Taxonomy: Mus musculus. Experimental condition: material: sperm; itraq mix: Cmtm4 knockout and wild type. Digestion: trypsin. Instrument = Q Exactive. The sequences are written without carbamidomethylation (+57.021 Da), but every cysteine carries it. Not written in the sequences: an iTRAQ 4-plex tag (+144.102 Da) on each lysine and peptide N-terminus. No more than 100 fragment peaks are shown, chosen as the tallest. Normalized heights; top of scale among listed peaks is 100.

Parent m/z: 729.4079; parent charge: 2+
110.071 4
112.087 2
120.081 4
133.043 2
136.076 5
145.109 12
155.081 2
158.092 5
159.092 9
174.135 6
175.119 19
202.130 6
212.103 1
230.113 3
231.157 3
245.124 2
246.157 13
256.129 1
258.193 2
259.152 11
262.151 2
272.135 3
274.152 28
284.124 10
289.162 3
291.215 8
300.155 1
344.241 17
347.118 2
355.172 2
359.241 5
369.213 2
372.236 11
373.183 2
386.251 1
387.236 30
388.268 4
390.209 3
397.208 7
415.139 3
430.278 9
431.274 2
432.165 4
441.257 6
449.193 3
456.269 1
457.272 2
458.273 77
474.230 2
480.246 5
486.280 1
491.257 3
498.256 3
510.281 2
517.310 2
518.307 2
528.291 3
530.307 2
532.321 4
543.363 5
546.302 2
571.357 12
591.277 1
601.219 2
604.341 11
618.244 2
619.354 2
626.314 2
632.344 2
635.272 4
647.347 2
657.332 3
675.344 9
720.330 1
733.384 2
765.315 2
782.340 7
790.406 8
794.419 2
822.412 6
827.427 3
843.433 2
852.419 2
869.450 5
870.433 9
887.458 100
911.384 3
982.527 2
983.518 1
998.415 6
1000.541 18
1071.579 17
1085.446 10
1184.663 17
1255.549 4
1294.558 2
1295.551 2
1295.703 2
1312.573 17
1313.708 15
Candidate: ELALPGELTQSR (near certain)
Modifications: only the fixed ones
Calculated mass: 1456.8007 Da
Share of listed intensity explained: 63%
Protein match: Vacuolar protein sorting-associated protein 26A (Vps26a, P40336)
Taxon: Mus musculus
Order taken from the database: none
Fragment matches: {"112.087": "imm. R-NH3", "145.109": "intact tag", "155.081": "int(PG)", "158.092": "y1-NH3", "175.119": "y1", "212.103": "int(TQ-H2O)", "230.113": "int(TQ)", "245.124": "y2-NH3", "246.157": "a1", "262.151": "y2", "274.152": "b1", "284.124": "int(PGE)", "300.155": "int(GEL)", "359.241": "a2", "373.183": "y3-NH3", "387.236": "b2", "390.209": "y3", "397.208": "int(LPGE)", "430.278": "a3", "458.273": "b3", "474.230": "y4-NH3", "491.257": "y4", "498.256": "int(PGELT)", "543.363": "a4", "571.357": "b4", "604.341": "y5", "626.314": "int(PGELTQ)", "733.384": "y6", "790.406": "y7", "869.450": "y8-H2O", "870.433": "y8-NH3", "887.458": "y8", "982.527": "y9-H2O", "983.518": "y9-NH3", "1000.541": "y9", "1071.579": "y10", "1184.663": "y11"}